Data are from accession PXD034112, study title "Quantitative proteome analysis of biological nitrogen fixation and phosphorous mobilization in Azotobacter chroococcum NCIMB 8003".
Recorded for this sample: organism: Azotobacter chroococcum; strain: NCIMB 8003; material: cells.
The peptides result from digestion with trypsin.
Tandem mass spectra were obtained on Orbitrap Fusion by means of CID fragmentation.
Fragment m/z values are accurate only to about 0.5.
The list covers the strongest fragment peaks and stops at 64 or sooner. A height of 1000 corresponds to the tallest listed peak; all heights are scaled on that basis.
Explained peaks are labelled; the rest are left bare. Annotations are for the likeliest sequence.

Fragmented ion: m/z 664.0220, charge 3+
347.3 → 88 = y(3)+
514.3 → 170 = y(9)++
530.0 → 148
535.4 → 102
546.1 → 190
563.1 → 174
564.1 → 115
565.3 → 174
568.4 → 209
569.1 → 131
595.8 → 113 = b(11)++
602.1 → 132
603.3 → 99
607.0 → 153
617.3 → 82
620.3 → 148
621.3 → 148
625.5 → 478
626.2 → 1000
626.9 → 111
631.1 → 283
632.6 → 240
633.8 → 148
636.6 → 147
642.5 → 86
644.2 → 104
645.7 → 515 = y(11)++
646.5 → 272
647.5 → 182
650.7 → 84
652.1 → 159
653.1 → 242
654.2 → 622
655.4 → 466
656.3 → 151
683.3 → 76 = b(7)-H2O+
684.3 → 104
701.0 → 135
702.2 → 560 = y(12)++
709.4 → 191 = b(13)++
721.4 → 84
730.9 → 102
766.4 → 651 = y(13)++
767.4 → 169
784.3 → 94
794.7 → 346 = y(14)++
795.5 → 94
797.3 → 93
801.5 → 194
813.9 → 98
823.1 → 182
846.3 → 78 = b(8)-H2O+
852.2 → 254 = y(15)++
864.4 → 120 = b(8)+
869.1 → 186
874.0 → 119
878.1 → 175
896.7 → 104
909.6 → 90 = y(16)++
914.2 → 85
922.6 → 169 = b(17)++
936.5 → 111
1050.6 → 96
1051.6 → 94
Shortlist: {"DGDDGKLYVVQARPETVK": "99%"}
Calculated mass: 1989.0167 Da; Error: +13.8 ppm; Backbone bonds with an ion: 12 of 17; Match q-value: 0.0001; Neutral mass: 1989.044 Da; Stretches of unproven order: D1-G2, V10-Q11, A12-R13, P14-E15, T16-V17